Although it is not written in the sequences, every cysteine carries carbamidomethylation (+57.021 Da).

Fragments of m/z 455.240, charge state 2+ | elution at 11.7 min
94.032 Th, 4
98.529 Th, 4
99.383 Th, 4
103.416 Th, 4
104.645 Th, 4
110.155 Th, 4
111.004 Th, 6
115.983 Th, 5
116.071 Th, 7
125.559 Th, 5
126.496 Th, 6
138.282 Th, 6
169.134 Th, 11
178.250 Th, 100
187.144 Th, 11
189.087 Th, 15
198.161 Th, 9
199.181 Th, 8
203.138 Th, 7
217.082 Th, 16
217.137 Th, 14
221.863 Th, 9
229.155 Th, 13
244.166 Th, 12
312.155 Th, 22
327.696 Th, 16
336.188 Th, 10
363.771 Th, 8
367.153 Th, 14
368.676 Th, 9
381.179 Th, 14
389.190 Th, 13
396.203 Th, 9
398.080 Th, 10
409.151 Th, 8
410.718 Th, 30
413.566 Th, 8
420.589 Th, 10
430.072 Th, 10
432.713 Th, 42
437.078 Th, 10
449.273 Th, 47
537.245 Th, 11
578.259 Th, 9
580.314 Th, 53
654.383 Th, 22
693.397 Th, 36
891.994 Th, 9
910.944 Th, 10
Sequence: SELKASM[Oxidation]K
How sure: less likely
Assigned peaks: {"a2": 189.087, "b2": 217.082, "b3-18": 312.155, "y3": 381.179, "y5": 580.314, "y6": 693.397}

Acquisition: Taxonomy: Homo sapiens. Digest: trypsin. How were the spectra acquired? On Orbitrap Fusion Lumos, using HCD.